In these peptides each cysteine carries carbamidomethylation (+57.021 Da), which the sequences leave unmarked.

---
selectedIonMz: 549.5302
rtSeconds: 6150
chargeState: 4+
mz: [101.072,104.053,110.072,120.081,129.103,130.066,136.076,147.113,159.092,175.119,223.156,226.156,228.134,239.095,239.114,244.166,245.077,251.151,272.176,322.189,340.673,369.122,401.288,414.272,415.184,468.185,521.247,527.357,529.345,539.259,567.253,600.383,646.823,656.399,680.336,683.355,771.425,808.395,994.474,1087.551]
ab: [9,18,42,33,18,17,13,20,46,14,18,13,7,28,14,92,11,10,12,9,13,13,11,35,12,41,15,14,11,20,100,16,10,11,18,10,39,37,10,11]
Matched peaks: y1 +K = 147.113; y2 +P = 244.166; y4 +GL = 414.272; y5 +I = 527.357; y6 +E = 656.399; y7 +D = 771.425; y10 +NAM = 1087.551; b2 +HT = 239.114; b4 +DN = 468.185; b5 +V = 567.253; b6 +I = 680.336; b6++ = 340.673; b7 +Q = 808.395; b8 +W = 994.474; b11++ +LNA = 646.823; y1-H2O = 129.103; y2-H2O = 226.156; a5 = 539.259; int(LN) = 228.134; int(DE) = 245.077; int(DEIG) = 415.184; imm. Q = 101.072; imm. M = 104.053; imm. H = 110.072; imm. W = 159.092
Call: HTDNVIQWLNAMDEIGLPK as its M+1 isotope (high)
Modifications: none
Elemental formula: C97H152N26O30S
Bonds covered: 14 of 18
From protein: Ras GTPase-activating-like protein IQGAP1 (IQGAP1, P46940)
Location: 112-130
Organism: Homo sapiens
Neutral mass: 2194.092 Da (M+1 peak)

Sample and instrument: The sample is from Homo sapiens. Sample details: material: kidney tissue; method: LC-MS/MS, Q Exactive HF. The protease used was trypsin. Fragmentation = HCD.